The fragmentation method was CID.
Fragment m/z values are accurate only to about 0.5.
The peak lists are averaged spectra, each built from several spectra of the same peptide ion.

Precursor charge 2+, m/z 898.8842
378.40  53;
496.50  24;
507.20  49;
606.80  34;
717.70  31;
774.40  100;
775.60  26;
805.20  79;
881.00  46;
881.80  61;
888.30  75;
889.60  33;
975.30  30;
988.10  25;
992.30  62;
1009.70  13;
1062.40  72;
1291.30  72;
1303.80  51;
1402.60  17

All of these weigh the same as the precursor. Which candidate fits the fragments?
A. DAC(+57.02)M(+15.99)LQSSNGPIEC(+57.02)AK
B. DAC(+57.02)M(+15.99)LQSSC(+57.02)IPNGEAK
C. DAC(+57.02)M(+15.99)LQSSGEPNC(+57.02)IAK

DAC(+57.02)M(+15.99)LQSSNGPIEC(+57.02)AK, candidate A.

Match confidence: 99%
Marked peaks: y3 (378.40) | y4 (507.20) | y7 (774.40) | y7 13C (775.60) | b7-17 (805.20) | y8 (888.30) | p-18^2 (889.60) | y9 (975.30) | y10 (1062.40) | y12 (1303.80) | b13-17 (1402.60)